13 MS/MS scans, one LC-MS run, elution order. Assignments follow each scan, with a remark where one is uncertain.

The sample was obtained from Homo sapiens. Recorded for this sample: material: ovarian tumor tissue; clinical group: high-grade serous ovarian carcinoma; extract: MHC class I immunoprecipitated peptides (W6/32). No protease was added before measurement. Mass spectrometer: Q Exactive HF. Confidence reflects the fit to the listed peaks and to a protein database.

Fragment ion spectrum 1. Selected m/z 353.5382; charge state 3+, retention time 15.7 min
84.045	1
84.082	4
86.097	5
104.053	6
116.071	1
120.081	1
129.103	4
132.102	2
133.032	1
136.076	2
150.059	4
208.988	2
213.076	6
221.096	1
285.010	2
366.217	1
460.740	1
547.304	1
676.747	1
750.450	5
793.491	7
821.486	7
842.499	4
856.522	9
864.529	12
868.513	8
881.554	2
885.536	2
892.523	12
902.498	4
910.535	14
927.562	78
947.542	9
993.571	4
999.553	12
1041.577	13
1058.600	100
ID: RAQRVRAAM
Confidence in the match: high, 90%
Protein: Catenin beta-1 (CTNNB1, P35222)
Position in protein: 90-98
Taxon: Homo sapiens
What each peak is:
84.045	1	imm. Q-NH3
84.082	4	unassigned
86.097	5	unassigned
104.053	6	imm. M
116.071	1	unassigned
120.081	1	unassigned
129.103	4	unassigned
132.102	2	unassigned
133.032	1	unassigned
136.076	2	unassigned
150.059	4	y1
208.988	2	unassigned
213.076	6	unassigned
221.096	1	y2
285.010	2	unassigned
366.217	1	unassigned
460.740	1	unassigned
547.304	1	y5
676.747	1	unassigned
750.450	5	b6-NH3
793.491	7	unassigned
821.486	7	b7-NH3
842.499	4	unassigned
856.522	9	unassigned
864.529	12	unassigned
868.513	8	unassigned
881.554	2	unassigned
885.536	2	unassigned
892.523	12	b8-NH3
902.498	4	y8
910.535	14	unassigned
927.562	78	unassigned
947.542	9	unassigned
993.571	4	unassigned
999.553	12	unassigned
1041.577	13	unassigned
1058.600	100	precursor

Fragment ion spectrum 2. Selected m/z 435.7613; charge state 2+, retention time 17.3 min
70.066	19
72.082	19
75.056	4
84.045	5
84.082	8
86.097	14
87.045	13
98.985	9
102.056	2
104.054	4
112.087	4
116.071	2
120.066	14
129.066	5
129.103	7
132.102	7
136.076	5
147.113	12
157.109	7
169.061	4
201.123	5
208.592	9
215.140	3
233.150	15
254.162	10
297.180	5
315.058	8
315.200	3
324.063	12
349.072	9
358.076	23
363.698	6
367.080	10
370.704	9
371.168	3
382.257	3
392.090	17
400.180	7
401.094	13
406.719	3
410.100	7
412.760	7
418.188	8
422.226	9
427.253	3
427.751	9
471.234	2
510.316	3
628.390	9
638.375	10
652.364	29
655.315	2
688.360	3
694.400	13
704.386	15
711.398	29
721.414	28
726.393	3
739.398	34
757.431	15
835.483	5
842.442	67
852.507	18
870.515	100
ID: RPKAGQTL
Confidence in the match: high, 90%
Protein: Fatty acyl-CoA reductase 2 (FAR2, Q96K12)
Position in protein: 45-52
Taxon: Homo sapiens
What each peak is:
70.066	19	imm. P
72.082	19	unassigned
75.056	4	unassigned
84.045	5	imm. Q-NH3
84.082	8	imm. K-NH3
86.097	14	imm. L/I
87.045	13	unassigned
98.985	9	unassigned
102.056	2	unassigned
104.054	4	unassigned
112.087	4	imm. R-NH3
116.071	2	unassigned
120.066	14	unassigned
129.066	5	unassigned
129.103	7	unassigned
132.102	7	y1
136.076	5	unassigned
147.113	12	unassigned
157.109	7	unassigned
169.061	4	unassigned
201.123	5	unassigned
208.592	9	unassigned
215.140	3	y2-H2O
233.150	15	y2
254.162	10	b2
297.180	5	unassigned
315.058	8	unassigned
315.200	3	unassigned
324.063	12	unassigned
349.072	9	unassigned
358.076	23	unassigned
363.698	6	unassigned
367.080	10	unassigned
370.704	9	unassigned
371.168	3	unassigned
382.257	3	b3
392.090	17	unassigned
400.180	7	unassigned
401.094	13	unassigned
406.719	3	unassigned
410.100	7	unassigned
412.760	7	unassigned
418.188	8	unassigned
422.226	9	unassigned
427.253	3	precursor-NH3 2+
427.751	9	unassigned
471.234	2	unassigned
510.316	3	b5
628.390	9	unassigned
638.375	10	b6
652.364	29	unassigned
655.315	2	unassigned
688.360	3	unassigned
694.400	13	unassigned
704.386	15	unassigned
711.398	29	unassigned
721.414	28	b7-H2O
726.393	3	unassigned
739.398	34	unassigned
757.431	15	unassigned
835.483	5	unassigned
842.442	67	unassigned
852.507	18	unassigned
870.515	100	precursor

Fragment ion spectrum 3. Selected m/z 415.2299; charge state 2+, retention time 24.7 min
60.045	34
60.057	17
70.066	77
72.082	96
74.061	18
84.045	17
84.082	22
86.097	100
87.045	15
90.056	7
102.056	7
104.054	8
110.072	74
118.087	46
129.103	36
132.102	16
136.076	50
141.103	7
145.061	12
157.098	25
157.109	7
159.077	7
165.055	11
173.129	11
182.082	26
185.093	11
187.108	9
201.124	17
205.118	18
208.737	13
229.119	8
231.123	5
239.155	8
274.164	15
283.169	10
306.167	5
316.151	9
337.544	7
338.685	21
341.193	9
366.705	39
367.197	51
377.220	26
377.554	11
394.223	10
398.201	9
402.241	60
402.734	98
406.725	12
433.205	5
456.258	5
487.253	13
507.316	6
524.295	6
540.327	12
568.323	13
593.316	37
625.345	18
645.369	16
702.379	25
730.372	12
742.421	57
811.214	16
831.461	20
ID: SPRKENV
Confidence in the match: low, 50%
Alternative assignments: SPRAGSLAA (very low, 5%)
Another sequence also explains some of the peaks.
What each peak is (best match):
60.045	34	a1
60.057	17	unassigned
70.066	77	imm. P
72.082	96	imm. V
74.061	18	unassigned
84.045	17	imm. E-H2O
84.082	22	imm. K-NH3
86.097	100	unassigned
87.045	15	unassigned
90.056	7	unassigned
102.056	7	imm. E
104.054	8	unassigned
110.072	74	unassigned
118.087	46	y1
129.103	36	unassigned
132.102	16	unassigned
136.076	50	unassigned
141.103	7	unassigned
145.061	12	unassigned
157.098	25	a2
157.109	7	unassigned
159.077	7	unassigned
165.055	11	unassigned
173.129	11	unassigned
182.082	26	unassigned
185.093	11	b2
187.108	9	unassigned
201.124	17	unassigned
205.118	18	unassigned
208.737	13	unassigned
229.119	8	unassigned
231.123	5	unassigned
239.155	8	unassigned
274.164	15	unassigned
283.169	10	unassigned
306.167	5	unassigned
316.151	9	unassigned
337.544	7	unassigned
338.685	21	unassigned
341.193	9	b3
366.705	39	unassigned
367.197	51	unassigned
377.220	26	unassigned
377.554	11	unassigned
394.223	10	unassigned
398.201	9	unassigned
402.241	60	unassigned
402.734	98	unassigned
406.725	12	unassigned
433.205	5	unassigned
456.258	5	unassigned
487.253	13	unassigned
507.316	6	unassigned
524.295	6	unassigned
540.327	12	unassigned
568.323	13	unassigned
593.316	37	unassigned
625.345	18	internal-PRKEN
645.369	16	y5
702.379	25	unassigned
730.372	12	unassigned
742.421	57	y6
811.214	16	unassigned
831.461	20	unassigned

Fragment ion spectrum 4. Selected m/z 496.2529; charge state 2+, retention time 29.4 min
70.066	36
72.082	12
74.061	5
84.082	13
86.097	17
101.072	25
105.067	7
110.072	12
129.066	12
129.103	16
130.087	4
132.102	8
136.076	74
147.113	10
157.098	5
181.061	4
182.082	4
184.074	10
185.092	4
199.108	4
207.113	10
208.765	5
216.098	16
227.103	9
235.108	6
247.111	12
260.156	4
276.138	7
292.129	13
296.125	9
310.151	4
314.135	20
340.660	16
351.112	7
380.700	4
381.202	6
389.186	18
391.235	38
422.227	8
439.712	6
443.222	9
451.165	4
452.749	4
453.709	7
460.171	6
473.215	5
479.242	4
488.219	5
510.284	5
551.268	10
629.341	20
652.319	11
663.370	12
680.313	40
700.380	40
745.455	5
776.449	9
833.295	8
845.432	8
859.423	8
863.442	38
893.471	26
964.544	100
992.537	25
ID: GAYATHPFK
Confidence in the match: very high, 99%
Protein: Nuclear receptor coactivator 7 (NCOA7, Q8NI08)
Position in protein: 844-852
Taxon: Homo sapiens
What each peak is:
70.066	36	imm. P
72.082	12	unassigned
74.061	5	imm. T
84.082	13	imm. K-NH3
86.097	17	unassigned
101.072	25	a2
105.067	7	unassigned
110.072	12	imm. H
129.066	12	b2
129.103	16	y1-H2O
130.087	4	y1-NH3
132.102	8	unassigned
136.076	74	imm. Y
147.113	10	y1
157.098	5	unassigned
181.061	4	unassigned
182.082	4	unassigned
184.074	10	unassigned
185.092	4	unassigned
199.108	4	unassigned
207.113	10	internal-AY-CO
208.765	5	unassigned
216.098	16	unassigned
227.103	9	unassigned
235.108	6	internal-AY
247.111	12	unassigned
260.156	4	unassigned
276.138	7	unassigned
292.129	13	b3
296.125	9	unassigned
310.151	4	internal-ATH
314.135	20	unassigned
340.660	16	b7-H2O 2+
351.112	7	unassigned
380.700	4	unassigned
381.202	6	unassigned
389.186	18	unassigned
391.235	38	y3
422.227	8	unassigned
439.712	6	unassigned
443.222	9	unassigned
451.165	4	unassigned
452.749	4	unassigned
453.709	7	unassigned
460.171	6	unassigned
473.215	5	internal-YATH
479.242	4	unassigned
488.219	5	unassigned
510.284	5	y4-H2O
551.268	10	unassigned
629.341	20	y5
652.319	11	unassigned
663.370	12	unassigned
680.313	40	b7-H2O
700.380	40	y6
745.455	5	unassigned
776.449	9	unassigned
833.295	8	unassigned
845.432	8	y7-H2O
859.423	8	unassigned
863.442	38	y7
893.471	26	unassigned
964.544	100	unassigned
992.537	25	unassigned

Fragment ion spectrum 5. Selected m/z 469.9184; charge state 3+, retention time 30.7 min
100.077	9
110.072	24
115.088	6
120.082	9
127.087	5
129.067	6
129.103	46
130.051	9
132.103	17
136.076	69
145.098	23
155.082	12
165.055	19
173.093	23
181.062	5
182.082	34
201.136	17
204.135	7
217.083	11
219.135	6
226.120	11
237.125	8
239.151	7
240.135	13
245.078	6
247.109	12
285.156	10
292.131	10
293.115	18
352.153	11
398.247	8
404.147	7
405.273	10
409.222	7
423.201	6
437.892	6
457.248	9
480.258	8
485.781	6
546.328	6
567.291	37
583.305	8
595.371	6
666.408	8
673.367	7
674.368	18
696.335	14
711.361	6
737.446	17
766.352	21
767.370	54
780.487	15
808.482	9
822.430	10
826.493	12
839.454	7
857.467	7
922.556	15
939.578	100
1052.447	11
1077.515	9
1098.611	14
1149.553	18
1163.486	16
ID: KQFSTKHIQQY
Confidence in the match: high, 90%
Protein: Schlafen family member 13 (SLFN13, Q68D06)
Position in protein: 215-225
Taxon: Homo sapiens
What each peak is:
100.077	9	unassigned
110.072	24	imm. H
115.088	6	unassigned
120.082	9	imm. F
127.087	5	unassigned
129.067	6	unassigned
129.103	46	unassigned
130.051	9	unassigned
132.103	17	unassigned
136.076	69	imm. Y
145.098	23	unassigned
155.082	12	unassigned
165.055	19	unassigned
173.093	23	unassigned
181.062	5	unassigned
182.082	34	y1
201.136	17	unassigned
204.135	7	unassigned
217.083	11	unassigned
219.135	6	unassigned
226.120	11	unassigned
237.125	8	b4-H2O 2+
239.151	7	b2-H2O
240.135	13	b2-NH3
245.078	6	unassigned
247.109	12	unassigned
285.156	10	unassigned
292.131	10	y2-H2O
293.115	18	y2-NH3
352.153	11	unassigned
398.247	8	unassigned
404.147	7	unassigned
405.273	10	unassigned
409.222	7	unassigned
423.201	6	unassigned
437.892	6	unassigned
457.248	9	unassigned
480.258	8	unassigned
485.781	6	b8 2+
546.328	6	unassigned
567.291	37	y9-H2O 2+
583.305	8	unassigned
595.371	6	unassigned
666.408	8	unassigned
673.367	7	unassigned
674.368	18	unassigned
696.335	14	unassigned
711.361	6	unassigned
737.446	17	unassigned
766.352	21	unassigned
767.370	54	unassigned
780.487	15	unassigned
808.482	9	unassigned
822.430	10	unassigned
826.493	12	unassigned
839.454	7	b7-H2O
857.467	7	b7
922.556	15	unassigned
939.578	100	unassigned
1052.447	11	unassigned
1077.515	9	unassigned
1098.611	14	b9
1149.553	18	unassigned
1163.486	16	unassigned
Likely co-fragmented peptide: NPRVKAAAL (2+, m/z 470.29): 132.103: y1 | 595.371: b5 | 666.408: b6 | 737.446: b7 | 808.482: b8

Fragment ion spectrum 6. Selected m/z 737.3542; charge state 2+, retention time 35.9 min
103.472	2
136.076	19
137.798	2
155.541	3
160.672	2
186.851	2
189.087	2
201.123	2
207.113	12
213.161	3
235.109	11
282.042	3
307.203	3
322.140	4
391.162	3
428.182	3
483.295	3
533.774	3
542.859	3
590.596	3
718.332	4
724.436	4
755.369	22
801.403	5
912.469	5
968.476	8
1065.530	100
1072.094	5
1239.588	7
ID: FSSSSWKRVSSSE
Confidence in the match: moderate, 70%
What each peak is:
103.472	2	unassigned
136.076	19	unassigned
137.798	2	unassigned
155.541	3	unassigned
160.672	2	unassigned
186.851	2	unassigned
189.087	2	unassigned
201.123	2	unassigned
207.113	12	a2
213.161	3	unassigned
235.109	11	b2
282.042	3	unassigned
307.203	3	unassigned
322.140	4	b3
391.162	3	b4-H2O
428.182	3	unassigned
483.295	3	unassigned
533.774	3	unassigned
542.859	3	unassigned
590.596	3	unassigned
718.332	4	unassigned
724.436	4	unassigned
755.369	22	unassigned
801.403	5	unassigned
912.469	5	unassigned
968.476	8	unassigned
1065.530	100	b9
1072.094	5	unassigned
1239.588	7	b11

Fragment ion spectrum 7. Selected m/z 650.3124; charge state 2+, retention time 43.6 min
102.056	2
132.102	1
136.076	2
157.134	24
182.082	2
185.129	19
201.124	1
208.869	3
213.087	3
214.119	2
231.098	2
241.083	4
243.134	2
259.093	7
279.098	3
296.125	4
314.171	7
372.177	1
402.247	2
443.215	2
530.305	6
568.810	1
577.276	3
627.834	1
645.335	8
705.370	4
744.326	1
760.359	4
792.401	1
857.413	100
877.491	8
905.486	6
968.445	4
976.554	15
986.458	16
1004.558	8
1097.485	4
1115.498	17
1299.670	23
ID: ALEEPDDQNRI
Confidence in the match: very high, 99%
Protein: Low affinity immunoglobulin gamma Fc region receptor II-b (FCGR2B, P31994)
Position in protein: 300-310
Taxon: Homo sapiens
What each peak is:
102.056	2	imm. E
132.102	1	y1
136.076	2	unassigned
157.134	24	a2
182.082	2	unassigned
185.129	19	b2
201.124	1	unassigned
208.869	3	unassigned
213.087	3	internal-PD
214.119	2	unassigned
231.098	2	internal-EE-CO
241.083	4	internal-EE-H2O
243.134	2	internal-LE
259.093	7	internal-EE
279.098	3	unassigned
296.125	4	unassigned
314.171	7	b3
372.177	1	internal-LEE
402.247	2	y3
443.215	2	b4
530.305	6	y4
568.810	1	unassigned
577.276	3	unassigned
627.834	1	unassigned
645.335	8	y5
705.370	4	unassigned
744.326	1	unassigned
760.359	4	y6
792.401	1	unassigned
857.413	100	y7
877.491	8	unassigned
905.486	6	unassigned
968.445	4	y8-H2O
976.554	15	unassigned
986.458	16	y8
1004.558	8	unassigned
1097.485	4	y9-H2O
1115.498	17	y9
1299.670	23	unassigned
Likely co-fragmented peptide: RQYEKSIVNY (2+, m/z 650.34): 182.082: y1 | 296.125: y2 | 577.276: b4 | 705.370: b5 | 792.401: b6 | 905.486: b7 | 1004.558: b8

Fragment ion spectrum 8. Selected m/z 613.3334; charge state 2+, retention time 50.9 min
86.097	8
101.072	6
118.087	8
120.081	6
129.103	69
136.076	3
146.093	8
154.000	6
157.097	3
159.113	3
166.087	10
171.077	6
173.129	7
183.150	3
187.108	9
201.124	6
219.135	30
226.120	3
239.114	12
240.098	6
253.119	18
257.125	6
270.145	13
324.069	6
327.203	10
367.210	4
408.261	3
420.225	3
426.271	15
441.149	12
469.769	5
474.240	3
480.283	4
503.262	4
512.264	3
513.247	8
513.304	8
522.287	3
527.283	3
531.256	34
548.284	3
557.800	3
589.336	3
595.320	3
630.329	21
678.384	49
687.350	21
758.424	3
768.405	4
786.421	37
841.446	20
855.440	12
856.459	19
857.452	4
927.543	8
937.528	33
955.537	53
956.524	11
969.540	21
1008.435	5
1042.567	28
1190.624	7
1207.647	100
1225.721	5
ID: QQKYPTKVSF
Confidence in the match: very high, 99%
Protein: InaD-like protein (PATJ, Q8NI35)
Position in protein: 1382-1391
Taxon: Homo sapiens
What each peak is:
86.097	8	unassigned
101.072	6	a1
118.087	8	unassigned
120.081	6	imm. F
129.103	69	unassigned
136.076	3	imm. Y
146.093	8	unassigned
154.000	6	unassigned
157.097	3	unassigned
159.113	3	unassigned
166.087	10	y1
171.077	6	unassigned
173.129	7	unassigned
183.150	3	unassigned
187.108	9	unassigned
201.124	6	unassigned
219.135	30	unassigned
226.120	3	unassigned
239.114	12	b2-H2O
240.098	6	b2-NH3
253.119	18	y2
257.125	6	b2
270.145	13	unassigned
324.069	6	unassigned
327.203	10	internal-PTK
367.210	4	b3-H2O
408.261	3	unassigned
420.225	3	internal-QKY
426.271	15	internal-PTKV
441.149	12	unassigned
469.769	5	unassigned
474.240	3	unassigned
480.283	4	y4
503.262	4	unassigned
512.264	3	unassigned
513.247	8	unassigned
513.304	8	internal-PTKVS
522.287	3	unassigned
527.283	3	unassigned
531.256	34	b4-NH3
548.284	3	b4
557.800	3	unassigned
589.336	3	unassigned
595.320	3	unassigned
630.329	21	unassigned
678.384	49	y6
687.350	21	unassigned
758.424	3	unassigned
768.405	4	unassigned
786.421	37	unassigned
841.446	20	y7
855.440	12	unassigned
856.459	19	unassigned
857.452	4	b7-NH3
927.543	8	unassigned
937.528	33	unassigned
955.537	53	b8-H2O
956.524	11	b8-NH3
969.540	21	y8
1008.435	5	unassigned
1042.567	28	b9-H2O
1190.624	7	unassigned
1207.647	100	unassigned
1225.721	5	unassigned

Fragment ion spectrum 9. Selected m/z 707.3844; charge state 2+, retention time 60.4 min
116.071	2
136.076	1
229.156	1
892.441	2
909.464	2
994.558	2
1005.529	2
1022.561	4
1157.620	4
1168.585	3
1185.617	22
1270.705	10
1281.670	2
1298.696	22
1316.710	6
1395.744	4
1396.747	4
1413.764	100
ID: RPREQNGAIYLP
Confidence in the match: high, 90%
Protein: Major histocompatibility complex class I-related protein 1 (MR1, Q95460)
Position in protein: 326-337
Taxon: Homo sapiens
What each peak is:
116.071	2	y1
136.076	1	imm. Y
229.156	1	y2
892.441	2	b8-NH3
909.464	2	b8
994.558	2	a9
1005.529	2	b9-NH3
1022.561	4	b9
1157.620	4	a10
1168.585	3	b10-NH3
1185.617	22	b10
1270.705	10	a11
1281.670	2	b11-NH3
1298.696	22	b11
1316.710	6	unassigned
1395.744	4	unassigned
1396.747	4	unassigned
1413.764	100	precursor

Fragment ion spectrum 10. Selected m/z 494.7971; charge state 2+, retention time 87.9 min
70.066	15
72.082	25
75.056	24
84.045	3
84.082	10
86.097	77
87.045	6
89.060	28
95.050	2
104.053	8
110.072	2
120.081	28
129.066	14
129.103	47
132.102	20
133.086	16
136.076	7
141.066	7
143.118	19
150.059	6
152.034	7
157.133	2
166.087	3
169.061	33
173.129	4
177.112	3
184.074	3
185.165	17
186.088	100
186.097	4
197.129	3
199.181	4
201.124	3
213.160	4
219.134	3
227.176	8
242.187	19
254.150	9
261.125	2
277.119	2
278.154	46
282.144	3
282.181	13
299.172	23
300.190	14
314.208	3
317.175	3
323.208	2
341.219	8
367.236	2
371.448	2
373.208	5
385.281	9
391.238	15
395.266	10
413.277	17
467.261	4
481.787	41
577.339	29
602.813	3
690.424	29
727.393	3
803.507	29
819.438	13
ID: GQILSVIKM
Confidence in the match: very high, 99%
Protein: PCNA-interacting partner (PARPBP, Q9NWS1)
Position in protein: 278-286
Taxon: Homo sapiens
What each peak is:
70.066	15	unassigned
72.082	25	imm. V
75.056	24	unassigned
84.045	3	imm. Q-NH3
84.082	10	imm. K-NH3
86.097	77	imm. L/I
87.045	6	unassigned
89.060	28	unassigned
95.050	2	unassigned
104.053	8	imm. M
110.072	2	unassigned
120.081	28	unassigned
129.066	14	unassigned
129.103	47	unassigned
132.102	20	unassigned
133.086	16	unassigned
136.076	7	unassigned
141.066	7	unassigned
143.118	19	unassigned
150.059	6	y1
152.034	7	unassigned
157.133	2	unassigned
166.087	3	unassigned
169.061	33	b2-NH3
173.129	4	internal-LS-CO
177.112	3	unassigned
184.074	3	unassigned
185.165	17	internal-VI-CO
186.088	100	b2
186.097	4	unassigned
197.129	3	unassigned
199.181	4	internal-IL-CO
201.124	3	internal-LS
213.160	4	internal-VI
219.134	3	unassigned
227.176	8	internal-IL
242.187	19	internal-IK
254.150	9	unassigned
261.125	2	y2-NH3
277.119	2	unassigned
278.154	46	y2
282.144	3	b3-NH3
282.181	13	internal-LSV-H2O
299.172	23	b3
300.190	14	internal-LSV
314.208	3	internal-ILS
317.175	3	unassigned
323.208	2	unassigned
341.219	8	unassigned
367.236	2	unassigned
371.448	2	unassigned
373.208	5	unassigned
385.281	9	unassigned
391.238	15	y3
395.266	10	unassigned
413.277	17	internal-ILSV
467.261	4	unassigned
481.787	41	unassigned
577.339	29	y5
602.813	3	unassigned
690.424	29	y6
727.393	3	unassigned
803.507	29	y7
819.438	13	unassigned

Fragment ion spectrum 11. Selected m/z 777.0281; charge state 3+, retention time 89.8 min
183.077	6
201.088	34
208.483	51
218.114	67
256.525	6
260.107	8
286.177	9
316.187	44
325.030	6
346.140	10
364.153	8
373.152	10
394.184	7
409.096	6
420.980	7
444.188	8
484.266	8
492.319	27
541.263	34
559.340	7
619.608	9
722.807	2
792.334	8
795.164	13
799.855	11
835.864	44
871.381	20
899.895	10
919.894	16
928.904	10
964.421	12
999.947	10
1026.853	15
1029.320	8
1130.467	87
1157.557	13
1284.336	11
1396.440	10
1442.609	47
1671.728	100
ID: MQSFQHQQDPSQIDWAALAQ
Confidence in the match: high, 90%
Protein: Arginine/serine-rich protein PNISR (PNISR, Q8TF01)
Position in protein: 20-39
Taxon: Homo sapiens
What each peak is:
183.077	6	unassigned
201.088	34	y2-NH3
208.483	51	unassigned
218.114	67	y2
256.525	6	unassigned
260.107	8	b2
286.177	9	unassigned
316.187	44	unassigned
325.030	6	unassigned
346.140	10	unassigned
364.153	8	unassigned
373.152	10	internal-DWA
394.184	7	internal-QHQ
409.096	6	unassigned
420.980	7	unassigned
444.188	8	internal-DWAA
484.266	8	unassigned
492.319	27	unassigned
541.263	34	internal-PSQID
559.340	7	unassigned
619.608	9	unassigned
722.807	2	unassigned
792.334	8	unassigned
795.164	13	unassigned
799.855	11	unassigned
835.864	44	b14 2+
871.381	20	unassigned
899.895	10	unassigned
919.894	16	b15-H2O 2+
928.904	10	b15 2+
964.421	12	b16 2+
999.947	10	b17 2+
1026.853	15	unassigned
1029.320	8	unassigned
1130.467	87	b9
1157.557	13	unassigned
1284.336	11	unassigned
1396.440	10	unassigned
1442.609	47	b12
1671.728	100	unassigned

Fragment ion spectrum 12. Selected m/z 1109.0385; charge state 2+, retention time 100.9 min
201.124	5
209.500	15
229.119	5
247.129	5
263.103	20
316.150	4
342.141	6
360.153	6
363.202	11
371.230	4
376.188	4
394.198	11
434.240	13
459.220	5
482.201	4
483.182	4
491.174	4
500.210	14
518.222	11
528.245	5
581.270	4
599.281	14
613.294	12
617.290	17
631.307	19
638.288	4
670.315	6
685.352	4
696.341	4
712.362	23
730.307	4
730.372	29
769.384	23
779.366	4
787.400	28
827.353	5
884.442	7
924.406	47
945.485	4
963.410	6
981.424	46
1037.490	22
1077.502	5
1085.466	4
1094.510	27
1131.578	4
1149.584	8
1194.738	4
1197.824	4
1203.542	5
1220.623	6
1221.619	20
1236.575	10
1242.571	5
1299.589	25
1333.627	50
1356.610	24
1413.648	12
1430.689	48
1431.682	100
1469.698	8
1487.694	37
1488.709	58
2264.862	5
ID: VSGSQSALGPPPAASNSSDLFDL
Confidence in the match: high, 90%
Protein: Clathrin interactor 1 (CLINT1, Q14677)
Position in protein: 404-426
Taxon: Homo sapiens
What each peak is:
201.124	5	unassigned
209.500	15	unassigned
229.119	5	y2-H2O
247.129	5	y2
263.103	20	unassigned
316.150	4	internal-SDL
342.141	6	unassigned
360.153	6	internal-SGSQ
363.202	11	internal-PPPA
371.230	4	unassigned
376.188	4	y3-H2O
394.198	11	y3
434.240	13	internal-PPPAA
459.220	5	b5
482.201	4	unassigned
483.182	4	unassigned
491.174	4	unassigned
500.210	14	unassigned
518.222	11	unassigned
528.245	5	b6-H2O
581.270	4	unassigned
599.281	14	b7-H2O
613.294	12	unassigned
617.290	17	b7
631.307	19	unassigned
638.288	4	unassigned
670.315	6	unassigned
685.352	4	unassigned
696.341	4	unassigned
712.362	23	b8-H2O
730.307	4	unassigned
730.372	29	b8
769.384	23	b9-H2O
779.366	4	unassigned
787.400	28	b9
827.353	5	unassigned
884.442	7	b10
924.406	47	unassigned
945.485	4	unassigned
963.410	6	unassigned
981.424	46	unassigned
1037.490	22	unassigned
1077.502	5	unassigned
1085.466	4	unassigned
1094.510	27	unassigned
1131.578	4	b13-H2O
1149.584	8	b13
1194.738	4	unassigned
1197.824	4	unassigned
1203.542	5	unassigned
1220.623	6	b14
1221.619	20	unassigned
1236.575	10	y12
1242.571	5	unassigned
1299.589	25	unassigned
1333.627	50	y13
1356.610	24	unassigned
1413.648	12	y14-NH3
1430.689	48	y14
1431.682	100	unassigned
1469.698	8	y15-H2O
1487.694	37	y15
1488.709	58	y15 iso1
2264.862	5	unassigned

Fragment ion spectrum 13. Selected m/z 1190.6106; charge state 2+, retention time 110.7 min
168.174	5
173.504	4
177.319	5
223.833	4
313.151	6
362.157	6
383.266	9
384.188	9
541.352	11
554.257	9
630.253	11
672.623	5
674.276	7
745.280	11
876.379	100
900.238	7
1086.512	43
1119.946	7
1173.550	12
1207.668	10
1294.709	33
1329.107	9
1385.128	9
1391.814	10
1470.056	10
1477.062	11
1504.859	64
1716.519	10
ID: WKLLPENNVLSPLPSQAMDDL
Confidence in the match: high, 90%
Protein: Cellular tumor antigen p53 (TP53, P04637)
Position in protein: 23-43
Taxon: Homo sapiens
What each peak is:
168.174	5	unassigned
173.504	4	unassigned
177.319	5	unassigned
223.833	4	unassigned
313.151	6	internal-PSQ
362.157	6	y3
383.266	9	unassigned
384.188	9	internal-PSQA
541.352	11	b4
554.257	9	internal-PENNV
630.253	11	internal-PSQAMD
672.623	5	unassigned
674.276	7	y6-H2O
745.280	11	unassigned
876.379	100	y8
900.238	7	unassigned
1086.512	43	y10
1119.946	7	unassigned
1173.550	12	y11
1207.668	10	unassigned
1294.709	33	b11
1329.107	9	unassigned
1385.128	9	unassigned
1391.814	10	unassigned
1470.056	10	unassigned
1477.062	11	unassigned
1504.859	64	b13
1716.519	10	unassigned